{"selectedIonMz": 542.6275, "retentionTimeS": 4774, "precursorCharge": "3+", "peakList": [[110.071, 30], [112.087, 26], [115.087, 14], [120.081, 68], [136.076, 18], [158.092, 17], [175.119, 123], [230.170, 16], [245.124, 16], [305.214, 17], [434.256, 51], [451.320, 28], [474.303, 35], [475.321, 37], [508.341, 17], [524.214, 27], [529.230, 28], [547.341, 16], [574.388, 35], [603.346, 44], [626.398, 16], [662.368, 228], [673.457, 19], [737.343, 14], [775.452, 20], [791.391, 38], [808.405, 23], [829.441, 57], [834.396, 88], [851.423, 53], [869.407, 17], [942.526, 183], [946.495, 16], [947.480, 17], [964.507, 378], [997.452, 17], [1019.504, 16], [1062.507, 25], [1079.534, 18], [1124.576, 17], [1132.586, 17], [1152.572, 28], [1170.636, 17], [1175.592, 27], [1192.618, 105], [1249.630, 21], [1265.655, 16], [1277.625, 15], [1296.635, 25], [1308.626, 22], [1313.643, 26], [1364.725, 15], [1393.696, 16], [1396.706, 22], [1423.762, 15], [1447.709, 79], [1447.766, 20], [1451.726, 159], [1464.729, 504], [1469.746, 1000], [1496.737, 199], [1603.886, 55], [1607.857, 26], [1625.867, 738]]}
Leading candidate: [+304.2071]-ELDLPEELVSR and a sodium ion in place of a proton (+21.982 Da), position not fixed by the fragments
P(correct): 90%
From protein: GMP synthase [glutamine-hydrolyzing] (Gmps, Q4V7C6) | Position in protein: 425-435 | Precursor neutral mass: 1624.861 Da
Peak labels:
112.09: R-17 immonium
158.09: y_1-17
175.12: y_1
245.12: y_2-17
305.21: whole tag
434.26: b_1
474.30: y_4
547.34: b_2
603.35: y_5
662.37: b_3
737.34: y_6-17
775.45: b_4
834.40: y_7-17
851.42: y_7
946.50: y_8-18
947.48: y_8-17
964.51: y_8
1062.51: y_9-17
1079.53: y_9
1124.58: a_7
1152.57: b_7
1175.59: y_10-17
1192.62: y_10
1265.66: b_8
1364.73: b_9
1625.87: precursor

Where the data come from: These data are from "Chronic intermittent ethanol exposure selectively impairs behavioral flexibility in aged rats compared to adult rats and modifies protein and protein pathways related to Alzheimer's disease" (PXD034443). The origin of the sample is Rattus norvegicus. The sample: material: hippocampus; time: young adult (8 weeks old at start); tmt mix: ethanol gavage and water gavage rats; fraction: 14. The sample was digested using trypsin. Acquisition instrument: Q Exactive HF.